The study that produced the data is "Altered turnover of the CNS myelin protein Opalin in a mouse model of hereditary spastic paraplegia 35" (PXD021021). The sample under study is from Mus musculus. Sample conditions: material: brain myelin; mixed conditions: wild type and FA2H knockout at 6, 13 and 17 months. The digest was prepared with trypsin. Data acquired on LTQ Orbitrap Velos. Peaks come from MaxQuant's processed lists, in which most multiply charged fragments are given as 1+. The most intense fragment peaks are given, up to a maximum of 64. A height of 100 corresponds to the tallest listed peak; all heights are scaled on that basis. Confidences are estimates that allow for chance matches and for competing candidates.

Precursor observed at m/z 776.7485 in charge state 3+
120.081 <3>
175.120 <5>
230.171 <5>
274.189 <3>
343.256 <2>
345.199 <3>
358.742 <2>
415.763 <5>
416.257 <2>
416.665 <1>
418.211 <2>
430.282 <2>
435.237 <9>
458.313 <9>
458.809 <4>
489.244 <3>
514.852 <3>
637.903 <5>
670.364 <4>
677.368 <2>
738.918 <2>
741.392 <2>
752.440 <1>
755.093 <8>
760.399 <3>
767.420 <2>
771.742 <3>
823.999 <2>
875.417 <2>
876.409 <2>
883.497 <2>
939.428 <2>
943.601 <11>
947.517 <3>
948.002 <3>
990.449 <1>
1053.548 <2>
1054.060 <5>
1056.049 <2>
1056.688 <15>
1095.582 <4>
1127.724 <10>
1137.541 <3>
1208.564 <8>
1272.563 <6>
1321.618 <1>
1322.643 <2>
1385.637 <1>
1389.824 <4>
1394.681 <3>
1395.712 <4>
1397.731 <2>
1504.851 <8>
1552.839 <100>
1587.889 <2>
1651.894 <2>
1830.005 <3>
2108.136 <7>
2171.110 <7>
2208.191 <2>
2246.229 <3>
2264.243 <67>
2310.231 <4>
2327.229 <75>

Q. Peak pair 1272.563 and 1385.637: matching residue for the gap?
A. Here the gap is 113.074, a match for leucine or isoleucine (L/I) with its residue mass of 113.084.

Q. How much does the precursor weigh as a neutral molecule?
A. 2327.224 Da, calculated as (m/z − 1.00728) × 3.

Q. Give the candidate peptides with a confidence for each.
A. {"[TMT6plex]-K[TMT6plex]ENIIAFDDM[Oxidation]IEPYR": "99%"}

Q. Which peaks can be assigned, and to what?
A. 1056.69 = b5, 943.60 = b4, 1127.72 = b6, 435.24 = y3, 1208.56 = y10-CH4SO, 1504.85 = b9, 1272.56 = y10, 175.12 = y1, 230.17 = tag ion, 415.76 = b3++, 637.90 = b7++, 1389.82 = b8, 1830.01 = b12-CH4SO, 120.08 = imm(F), 760.40 = y6-CH4SO, 947.52 = b12++, 1587.89 = b10-CH4SO, 418.21 = y3-NH3, 677.37 = y5, 358.74 = b2++, 1651.89 = b10, 939.43 = y7, 1385.64 = y11

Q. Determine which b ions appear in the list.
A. b2, b3, b4, b5, b6, b7, b8, b9, b10 and b12.

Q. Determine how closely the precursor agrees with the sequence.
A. Theoretical m/z = 776.7485, thus error = 0.0 ppm.

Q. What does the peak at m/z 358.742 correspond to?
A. The peak at m/z 358.742 is assigned to b2++, which represents the first 2 residues (KE), charge 2+.

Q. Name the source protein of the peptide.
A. Solute carrier family 12 member 2 (Slc12a2, P55012), residues 1091 to 1105.